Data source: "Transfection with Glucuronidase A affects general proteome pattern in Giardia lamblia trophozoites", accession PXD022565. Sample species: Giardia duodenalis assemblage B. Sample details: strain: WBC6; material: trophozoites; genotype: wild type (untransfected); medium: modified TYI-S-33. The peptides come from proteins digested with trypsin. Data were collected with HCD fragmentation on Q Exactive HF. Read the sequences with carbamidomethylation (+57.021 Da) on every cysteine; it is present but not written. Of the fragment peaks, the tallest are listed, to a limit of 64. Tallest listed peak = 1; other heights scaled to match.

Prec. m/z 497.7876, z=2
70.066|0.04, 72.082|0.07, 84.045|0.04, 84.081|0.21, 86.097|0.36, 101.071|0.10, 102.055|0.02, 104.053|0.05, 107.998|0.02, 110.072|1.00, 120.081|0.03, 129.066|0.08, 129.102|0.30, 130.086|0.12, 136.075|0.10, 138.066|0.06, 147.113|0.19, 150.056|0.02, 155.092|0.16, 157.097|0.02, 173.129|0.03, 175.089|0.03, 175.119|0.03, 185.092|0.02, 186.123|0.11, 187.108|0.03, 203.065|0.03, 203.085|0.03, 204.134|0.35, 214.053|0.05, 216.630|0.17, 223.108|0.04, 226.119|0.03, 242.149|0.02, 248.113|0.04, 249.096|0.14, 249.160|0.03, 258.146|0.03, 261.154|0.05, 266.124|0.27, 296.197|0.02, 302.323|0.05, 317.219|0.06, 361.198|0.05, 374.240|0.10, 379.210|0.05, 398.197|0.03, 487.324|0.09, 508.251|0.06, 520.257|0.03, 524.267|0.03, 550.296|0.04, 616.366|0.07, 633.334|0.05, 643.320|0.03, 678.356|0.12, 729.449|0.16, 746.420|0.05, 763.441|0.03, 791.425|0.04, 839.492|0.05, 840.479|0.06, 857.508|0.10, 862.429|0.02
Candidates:
- HQIELGLGK (very strong)
Modifications: none
Molecular formula: C44H75N13O13
Calculated monoisotopic mass: 993.5607 Da
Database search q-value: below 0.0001
Observed mass: 993.561 Da
Peak identities:
E-18 immonium 84.045
K-17 immonium 84.081
L/I immonium 86.097
Q immonium 101.071
E immonium 102.055
H immonium 110.072
y1-18 129.102
y1-17 130.086
y1 147.113
y2-18 186.123
y2-17 187.108
y2 204.134
QI internal 242.149
b2-18 248.113
b2-17 249.096
b2 266.124
y3 317.219
b3-18 361.198
y4 374.240
b3 379.210
y5 487.324
b4 508.251
y6 616.366
b6 678.356
y7 729.449
y8-18 839.492
y8-17 840.479
y8 857.508